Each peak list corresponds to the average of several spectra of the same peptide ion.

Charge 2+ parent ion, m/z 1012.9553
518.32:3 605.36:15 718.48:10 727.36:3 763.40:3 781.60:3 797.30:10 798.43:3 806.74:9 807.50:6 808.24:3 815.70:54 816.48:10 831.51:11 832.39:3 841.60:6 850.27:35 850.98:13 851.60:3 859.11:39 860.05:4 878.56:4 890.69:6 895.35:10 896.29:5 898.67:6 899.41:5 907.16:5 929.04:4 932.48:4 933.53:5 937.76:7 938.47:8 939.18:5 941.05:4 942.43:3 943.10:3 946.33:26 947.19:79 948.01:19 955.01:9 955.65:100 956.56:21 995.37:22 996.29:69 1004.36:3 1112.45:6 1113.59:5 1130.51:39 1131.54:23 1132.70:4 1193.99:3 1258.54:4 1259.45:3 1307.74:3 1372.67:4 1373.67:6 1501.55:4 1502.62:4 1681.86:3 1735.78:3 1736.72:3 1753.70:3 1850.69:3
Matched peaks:
mz,ion
518.32,y4
605.36,y5 +S
718.48,y6 +L
831.51,y7 +L
932.48,y8 +T
1130.51,y10 +PT
1372.67,y12 +NQ
815.70,y14++ +KE
895.35,b7
1307.74,b11
1735.78,b15
806.74,y14-H2O++
850.27,y15-H3PO4++
907.16,y16-H3PO4++
947.19,y16-H2O++
797.30,b7-H3PO4
798.43,b7-H3PO4 isotope
832.39,y7 isotope
896.29,b7 isotope
1131.54,y10 isotope
1736.72,b15 isotope
Ranked matches:
1. NNS[+79.9663]KENQPTTLLSNNDR 0.99
Modified residues: phosphorylation on S3 | Elemental formula: C77H130N27O35P | Calculated mass: 2023.8960 Da | Backbone bonds with an ion: 9 of 16

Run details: organism=Plasmodium falciparum. Which fragmentation method? CID. Low-resolution MS/MS; allow 0.5 m/z on fragment masses.